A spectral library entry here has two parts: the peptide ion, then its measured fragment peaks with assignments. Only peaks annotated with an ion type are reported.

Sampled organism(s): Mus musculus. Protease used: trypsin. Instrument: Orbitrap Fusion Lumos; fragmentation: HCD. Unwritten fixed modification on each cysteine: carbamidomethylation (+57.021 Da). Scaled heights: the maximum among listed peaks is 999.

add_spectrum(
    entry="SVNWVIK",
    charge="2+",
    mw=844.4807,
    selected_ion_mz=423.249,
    ms2=[(129.103, 178, "y1-H2O"), (130.087, 82, "y1-NH3"), (147.113, 166, "y1"), (159.091, 25, "immonium W"), (159.113, 999, "a2"), (187.109, 133, "b2"), (260.198, 191, "y2"), (273.136, 64, "int NW-CO"), (301.129, 197, "int NW"), (359.267, 87, "y3"), (400.200, 308, "int VNW"), (487.228, 27, "b4"), (545.346, 99, "y4"), (642.366, 90, "y5-NH3"), (659.390, 647, "y5"), (758.458, 42, "y6")]
)
Match probability: 0.99